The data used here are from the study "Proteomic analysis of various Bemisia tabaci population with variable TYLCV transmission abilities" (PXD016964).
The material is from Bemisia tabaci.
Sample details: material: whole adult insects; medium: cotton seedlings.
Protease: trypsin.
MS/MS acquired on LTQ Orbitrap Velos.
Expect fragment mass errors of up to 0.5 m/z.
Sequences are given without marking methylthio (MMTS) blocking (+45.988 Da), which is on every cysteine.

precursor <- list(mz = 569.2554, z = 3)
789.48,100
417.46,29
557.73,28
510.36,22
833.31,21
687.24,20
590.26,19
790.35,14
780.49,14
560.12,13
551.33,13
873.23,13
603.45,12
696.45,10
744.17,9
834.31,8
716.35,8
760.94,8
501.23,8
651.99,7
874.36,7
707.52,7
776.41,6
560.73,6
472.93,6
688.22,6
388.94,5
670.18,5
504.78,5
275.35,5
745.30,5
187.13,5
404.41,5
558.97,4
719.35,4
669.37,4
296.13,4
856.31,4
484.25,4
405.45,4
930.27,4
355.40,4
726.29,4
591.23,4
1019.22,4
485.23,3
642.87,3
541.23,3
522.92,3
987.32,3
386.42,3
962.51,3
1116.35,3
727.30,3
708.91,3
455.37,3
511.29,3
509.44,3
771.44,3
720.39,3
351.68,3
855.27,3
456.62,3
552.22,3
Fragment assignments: 789.48 = y16++, 417.46 = y8++, 510.36 = y10++, 833.31 = y8, 687.24 = b7, 590.26 = y5, 780.49 = b16++ or y16-H2O++, 873.23 = b9, 603.45 = y12++, 696.45 = y14++, 744.17 = b8, 834.31 = y8 13C, 716.35 = b15++, 760.94 = y15++, 501.23 = b5, 874.36 = b9 13C, 776.41 = y7, 688.22 = b7 13C, 670.18 = b7-NH3, 745.30 = b8 13C, 719.35 = y6, 856.31 = b9-NH3, 930.27 = b10, 726.29 = b8-H2O, 591.23 = y5 13C, 987.32 = b11, 962.51 = y9, 1116.35 = b12, 855.27 = b9-H2O
Best hit: KGEGEGEGEGGEGEEKK, probability 99%
Chemical formula: C67H108N20O32 | Calculated mass: 1704.7439 Da | Explained intensity: 65% | Backbone bonds with an ion: 11 of 16 | Species: Bemisia tabaci | Observed mass: 1704.744 Da